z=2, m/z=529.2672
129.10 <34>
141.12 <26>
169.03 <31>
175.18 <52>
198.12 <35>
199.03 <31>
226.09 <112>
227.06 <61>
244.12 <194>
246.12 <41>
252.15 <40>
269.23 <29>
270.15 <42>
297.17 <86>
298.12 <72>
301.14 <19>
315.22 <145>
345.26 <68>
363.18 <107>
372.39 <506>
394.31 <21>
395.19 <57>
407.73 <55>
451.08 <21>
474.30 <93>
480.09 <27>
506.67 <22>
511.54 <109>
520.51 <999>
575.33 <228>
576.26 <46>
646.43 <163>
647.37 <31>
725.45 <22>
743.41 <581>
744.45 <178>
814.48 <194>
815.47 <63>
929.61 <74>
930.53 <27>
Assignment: QDAPATEVAR
Certainty: confident, 99%
Modified residues: none
Theoretical neutral mass: 1056.5200 Da
Precursor error: -0.1 ppm
Intensity explained: 87%
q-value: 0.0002
Protein: Conserved domain protein (DVU_0354, Q72F60)
Protein positions: 124-133
Organism: Nitratidesulfovibrio vulgaris
Order taken from the database: none
Labelled peaks: 175.18 (y1), 246.12 (y2), 345.26 (y3), 474.30 (y4), 575.33 (y5), 646.43 (y6), 743.41 (y7), 372.39 (y7^2+), 814.48 (y8), 407.73 (y8^2+), 929.61 (y9), 244.12 (b2), 315.22 (b3), 725.45 (y7-H2O), 363.18 (y7-H2O^2+), 226.09 (b2-H2O), 297.17 (b3-H2O), 394.31 (b4-H2O), 395.19 (b4-NH3), 520.51 (precursor-H2O^2+), 576.26 (y5 isotope), 647.37 (y6 isotope), 744.45 (y7 isotope), 815.47 (y8 isotope), 930.53 (y9 isotope)

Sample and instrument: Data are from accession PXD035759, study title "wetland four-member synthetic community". Sample details: organism: Ruminiclostridium cellulolyticum + Desulfovibrio vulgaris + Methanospirillum hungatei + Methanosaeta concilii; strain: H10 + Hildenborough + JF-1 + GP6; material: cells (quad-culture cell pellet); medium: modified VM medium with 10 g/L cellulose. The proteins were cleaved with trypsin. For these measurements the instrument was LTQ Orbitrap Elite and fragmentation was done by HCD. Fragments were measured at unit resolution, so match them within 0.5 m/z.